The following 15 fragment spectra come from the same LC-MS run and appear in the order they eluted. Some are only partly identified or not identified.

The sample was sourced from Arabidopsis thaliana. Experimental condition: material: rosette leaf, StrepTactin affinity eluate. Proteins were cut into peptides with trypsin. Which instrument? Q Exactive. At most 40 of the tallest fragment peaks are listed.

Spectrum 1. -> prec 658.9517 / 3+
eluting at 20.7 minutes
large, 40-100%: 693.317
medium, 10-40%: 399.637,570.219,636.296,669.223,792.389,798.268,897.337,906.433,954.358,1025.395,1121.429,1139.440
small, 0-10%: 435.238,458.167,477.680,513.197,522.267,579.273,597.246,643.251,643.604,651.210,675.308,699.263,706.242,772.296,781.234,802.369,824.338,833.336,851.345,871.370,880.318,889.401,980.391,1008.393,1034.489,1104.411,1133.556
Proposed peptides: {"MVGENNEVTANVGGGSSSNK plus an aluminium ion in place of three protons (+23.958 Da), site not determined": "possible"}
Identified fragments:
579.273: y6
636.296: y7
651.210: b6-H2O
669.223: b6
675.308: y8-H2O
693.317: y8
792.389: y9
798.268: b7
880.318: b8-NH3
889.401: y10-NH3
897.337: b8
906.433: y10

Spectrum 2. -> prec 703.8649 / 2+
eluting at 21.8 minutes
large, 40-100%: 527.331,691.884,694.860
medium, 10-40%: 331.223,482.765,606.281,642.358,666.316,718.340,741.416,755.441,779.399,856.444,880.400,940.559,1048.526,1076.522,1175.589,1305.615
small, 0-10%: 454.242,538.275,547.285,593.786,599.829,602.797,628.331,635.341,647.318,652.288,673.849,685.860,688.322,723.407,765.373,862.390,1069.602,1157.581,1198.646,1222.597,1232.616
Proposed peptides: {"LAEEGKLDPVVGR plus an aluminium ion in place of three protons (+23.958 Da), site not determined": "probable"}
Identified fragments:
527.331: y5
602.797: y11-H2O++
642.358: y6
647.318: y12++
652.288: b6
694.860: p-H2O++
755.441: y7
765.373: b7
862.390: b8-H2O
880.400: b8
940.559: y9
1048.526: a10
1069.602: y10
1076.522: b10
1157.581: b11-H2O
1175.589: b11
1222.597: y11
1232.616: b12

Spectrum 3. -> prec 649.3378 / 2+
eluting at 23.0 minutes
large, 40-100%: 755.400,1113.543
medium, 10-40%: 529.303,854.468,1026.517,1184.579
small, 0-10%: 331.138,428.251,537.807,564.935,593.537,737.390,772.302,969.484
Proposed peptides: {"IASGDVPETIE(-18.01)GK": "likely", "IASGDVPET(-18.01)IEGK": "unlikely"}
Too few site-determining ions to place the modification firmly.
Identified fragments, taking the likeliest candidate:
428.251: y4
529.303: y5
737.390: y7-H2O
755.400: y7
854.468: y8
969.484: y9
1026.517: y10
1113.543: y11
1184.579: y12

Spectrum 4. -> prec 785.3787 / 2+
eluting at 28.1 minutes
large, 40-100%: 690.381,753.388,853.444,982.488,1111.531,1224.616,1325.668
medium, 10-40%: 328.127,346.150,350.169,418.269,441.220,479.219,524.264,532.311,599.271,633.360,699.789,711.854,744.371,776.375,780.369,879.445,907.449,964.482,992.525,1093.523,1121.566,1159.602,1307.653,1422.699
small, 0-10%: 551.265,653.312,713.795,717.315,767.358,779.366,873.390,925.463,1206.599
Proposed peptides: no peptide assigned

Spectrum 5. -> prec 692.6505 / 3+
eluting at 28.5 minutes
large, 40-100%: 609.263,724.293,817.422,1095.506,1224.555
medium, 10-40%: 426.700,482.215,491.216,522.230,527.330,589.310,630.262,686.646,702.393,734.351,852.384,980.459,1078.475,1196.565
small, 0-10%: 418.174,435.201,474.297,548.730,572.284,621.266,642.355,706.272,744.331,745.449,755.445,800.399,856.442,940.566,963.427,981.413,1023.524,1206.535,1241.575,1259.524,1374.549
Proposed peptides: {"RIGFDLDYDEKDSSYN(-17.03)R": "likely"}
Identified fragments:
418.174: y3-NH3
426.700: y7++
435.201: y3
482.215: y8-H2O++
491.216: y8++
522.230: y4
548.730: y9++
572.284: b5-NH3
589.310: b5
609.263: y5
621.266: y10-H2O++
630.262: y10++
686.646: p-H2O+++
702.393: b6
706.272: y6-H2O
724.293: y6
734.351: b12++
744.331: y12++
800.399: b7-NH3
817.422: b7
852.384: y7
963.427: y8-H2O
981.413: y8
1078.475: b9-NH3
1095.506: b9
1196.565: a10
1206.535: b10-H2O
1224.555: b10
1259.524: y10
1374.549: y11

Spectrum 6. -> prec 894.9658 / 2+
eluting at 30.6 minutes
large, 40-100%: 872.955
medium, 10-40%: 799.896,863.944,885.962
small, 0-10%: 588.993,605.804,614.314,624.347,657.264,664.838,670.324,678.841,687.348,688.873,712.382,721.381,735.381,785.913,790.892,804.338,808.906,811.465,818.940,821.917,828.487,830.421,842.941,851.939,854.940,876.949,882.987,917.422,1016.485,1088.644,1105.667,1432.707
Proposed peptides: unknown

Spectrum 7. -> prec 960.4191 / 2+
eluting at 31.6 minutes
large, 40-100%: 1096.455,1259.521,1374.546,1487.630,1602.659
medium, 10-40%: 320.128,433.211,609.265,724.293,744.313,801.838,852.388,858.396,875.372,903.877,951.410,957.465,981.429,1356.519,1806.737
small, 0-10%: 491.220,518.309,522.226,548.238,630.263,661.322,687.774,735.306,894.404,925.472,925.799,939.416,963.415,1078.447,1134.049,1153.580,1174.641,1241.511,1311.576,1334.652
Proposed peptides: {"IGFDLDYDEKDSSYN(-17.03)R": "likely"}
Identified fragments:
433.211: b4
491.220: y8++
522.226: y4
609.265: y5
630.263: y10++
661.322: b6
687.774: y11++
724.293: y6
735.306: y12-H2O++
744.313: y12++
801.838: y13++
852.388: y7
875.372: y14++
903.877: y15++
939.416: b8
951.410: p-H2O++
963.415: y8-H2O
981.429: y8
1078.447: y9-H2O
1096.455: y9
1241.511: y10-H2O
1259.521: y10
1311.576: b11
1356.519: y11-H2O
1374.546: y11
1487.630: y12
1602.659: y13
1806.737: y15

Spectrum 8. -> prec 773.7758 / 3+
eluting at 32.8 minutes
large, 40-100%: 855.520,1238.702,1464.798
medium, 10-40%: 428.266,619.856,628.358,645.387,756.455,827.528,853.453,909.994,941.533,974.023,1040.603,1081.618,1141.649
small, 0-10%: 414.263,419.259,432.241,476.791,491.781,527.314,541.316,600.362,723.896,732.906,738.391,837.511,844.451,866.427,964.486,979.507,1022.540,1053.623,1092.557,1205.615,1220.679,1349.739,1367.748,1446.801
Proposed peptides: {"RFQPVKVPEPTVD(-18.01)ETIQILK": "possible", "RFQPVKVPEPTVDE(-18.01)TIQILK": "unlikely", "RFQPVKVPEPTVDET(-18.01)IQILK": "unlikely"}
Too few site-determining ions to place the modification firmly.
Identified fragments, taking the likeliest candidate:
419.259: b7-H2O++
428.266: b7++
432.241: b3
476.791: b8++
541.316: b9++
600.362: a5
619.856: y11++
628.358: b5
723.896: y13-H2O++
732.906: y13++
756.455: b6
827.528: a7
837.511: b7-H2O
844.451: b15-H2O++
853.453: b15++
855.520: b7
909.994: b16++
941.533: y8
974.023: b17++
1040.603: y9
1053.623: a9
1081.618: b9
1141.649: y10
1238.702: y11
1349.739: y12-H2O
1367.748: y12
1446.801: y13-H2O
1464.798: y13

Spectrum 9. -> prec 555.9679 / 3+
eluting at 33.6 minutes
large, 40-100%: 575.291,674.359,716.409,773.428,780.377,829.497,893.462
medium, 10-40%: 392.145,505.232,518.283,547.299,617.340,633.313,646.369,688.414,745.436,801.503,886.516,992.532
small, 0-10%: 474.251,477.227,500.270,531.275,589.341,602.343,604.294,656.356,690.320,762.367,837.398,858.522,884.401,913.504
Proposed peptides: {"(+57.02)-RPYTVVLFDEIEK": "likely"}
Identified fragments:
392.145: FDE internal
474.251: b3
500.270: y4-H2O
505.232: LFDE internal
518.283: y4
547.299: a4
575.291: b4
633.313: y5
646.369: a5
656.356: b5-H2O
674.359: b5
745.436: a6
762.367: y6-H2O
773.428: b6
780.377: y6
858.522: a7
886.516: b7
893.462: y7
992.532: y8

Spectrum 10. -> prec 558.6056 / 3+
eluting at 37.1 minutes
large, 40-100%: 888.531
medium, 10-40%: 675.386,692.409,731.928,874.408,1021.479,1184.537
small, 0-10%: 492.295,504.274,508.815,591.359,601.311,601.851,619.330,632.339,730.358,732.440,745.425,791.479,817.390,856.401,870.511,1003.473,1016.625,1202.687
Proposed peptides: {"ALAAYYFGSE(-18.01)EAMIR": "unlikely", "ALAAYYFGSEE(-18.01)AMIR": "unlikely"}
Too few site-determining ions to place the modification firmly.
Identified fragments, taking the likeliest candidate:
601.311: y5-H2O
619.330: y5
730.358: y6
817.390: y7
856.401: y8-H2O
874.408: y8
1003.473: y9-H2O
1021.479: y9
1184.537: b11

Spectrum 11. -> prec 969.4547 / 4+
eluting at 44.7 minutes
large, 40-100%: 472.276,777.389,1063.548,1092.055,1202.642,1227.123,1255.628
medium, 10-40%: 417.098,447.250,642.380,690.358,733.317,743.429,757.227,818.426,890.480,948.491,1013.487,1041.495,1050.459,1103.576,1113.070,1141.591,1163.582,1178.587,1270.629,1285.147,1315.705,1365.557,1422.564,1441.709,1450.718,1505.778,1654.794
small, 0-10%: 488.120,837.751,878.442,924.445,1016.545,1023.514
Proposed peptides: {"EMSK(+57.02)AESETGEEGPMVTESDIQHIVSSWTGIPVEK": "unlikely", "(+57.02)-EMSKAESETGEEGPMVTESDIQHIVSSWTGIPVEK": "unlikely", "E(+57.02)MSKAESETGEEGPMVTESDIQHIVSSWTGIPVEK": "unlikely", "EMSKAE(+57.02)SETGEEGPMVTESDIQHIVSSWTGIPVEK": "unlikely"}
Too few site-determining ions to place the modification firmly.
Identified fragments, taking the likeliest candidate:
472.276: y4
642.380: y6
733.317: b6
743.429: y7
818.426: y22+++
948.491: y17++
1016.545: y9
1050.459: b9
1063.548: y19++
1103.576: y10
1113.070: y20++
1178.587: y21++
1202.642: y11
1227.123: y22++
1255.628: y23++
1315.705: y12
1365.557: b12
1422.564: b13

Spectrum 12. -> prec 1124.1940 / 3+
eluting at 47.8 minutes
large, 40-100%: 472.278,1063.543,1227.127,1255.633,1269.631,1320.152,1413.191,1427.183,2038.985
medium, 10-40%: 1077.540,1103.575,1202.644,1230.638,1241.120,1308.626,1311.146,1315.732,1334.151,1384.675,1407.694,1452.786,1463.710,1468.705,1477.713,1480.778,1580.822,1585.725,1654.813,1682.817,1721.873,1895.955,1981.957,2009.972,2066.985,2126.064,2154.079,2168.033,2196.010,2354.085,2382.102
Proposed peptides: {"AES(+27.99)ETGEEGPMVTESDIQHIVSSWTGIPVEK": "unlikely", "AESET(+27.99)GEEGPMVTESDIQHIVSSWTGIPVEK": "unlikely", "AESETGEEGPMVTES(+27.99)DIQHIVSSWTGIPVEK": "unlikely", "(+27.99)-AESETGEEGPMVTESDIQHIVSSWTGIPVEK": "unlikely"}
Too few site-determining ions to place the modification firmly.
Identified fragments, taking the likeliest candidate:
472.278: y4
1063.543: y19++
1103.575: y10
1202.644: y11
1227.127: y22++
1255.633: y23++
1311.146: y24-H2O++
1315.732: y12
1320.152: y24++
1384.675: y25++
1413.191: y26++
1452.786: y13
1463.710: y27++
1580.822: y14
1585.725: y29++
2126.064: y19

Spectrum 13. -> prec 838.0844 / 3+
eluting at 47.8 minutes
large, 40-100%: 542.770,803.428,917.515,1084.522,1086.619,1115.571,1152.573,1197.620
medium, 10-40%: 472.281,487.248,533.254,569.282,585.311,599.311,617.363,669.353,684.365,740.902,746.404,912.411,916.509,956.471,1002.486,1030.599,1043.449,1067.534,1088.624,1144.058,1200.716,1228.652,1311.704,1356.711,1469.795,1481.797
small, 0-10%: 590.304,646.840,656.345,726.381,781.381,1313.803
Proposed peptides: {"AHPDVFNMMLQILEDGRLTD(-18.01)SK": "unlikely", "AHPDVFNMMLQILED(-18.01)GRLTDSK": "unlikely", "AHPDVFNMMLQILE(-18.01)DGRLTDSK": "unlikely", "AHPDVFNMMLQILEDGRLT(-18.01)DSK": "unlikely"}
Too few site-determining ions to place the modification firmly.
Identified fragments, taking the likeliest candidate:
684.365: y6-NH3
912.411: b8
1002.486: y9
1043.449: b9
1115.571: y10
1144.058: y20-NH3++
1152.573: y20++
1228.652: y11
1356.711: y12
1469.795: y13

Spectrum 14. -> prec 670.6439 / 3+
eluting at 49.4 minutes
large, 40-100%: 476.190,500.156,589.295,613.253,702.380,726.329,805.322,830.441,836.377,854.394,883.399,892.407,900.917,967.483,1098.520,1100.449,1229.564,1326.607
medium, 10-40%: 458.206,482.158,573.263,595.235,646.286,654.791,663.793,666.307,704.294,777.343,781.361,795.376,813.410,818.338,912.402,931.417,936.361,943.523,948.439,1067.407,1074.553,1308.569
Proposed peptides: no reliable match

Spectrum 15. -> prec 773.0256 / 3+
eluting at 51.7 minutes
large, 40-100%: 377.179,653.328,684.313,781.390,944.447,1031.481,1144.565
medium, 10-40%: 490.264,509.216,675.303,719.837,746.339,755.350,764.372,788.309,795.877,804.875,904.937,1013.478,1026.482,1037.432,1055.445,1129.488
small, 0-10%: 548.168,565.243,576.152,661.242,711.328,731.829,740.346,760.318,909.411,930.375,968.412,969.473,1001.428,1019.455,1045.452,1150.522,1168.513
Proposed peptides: unidentified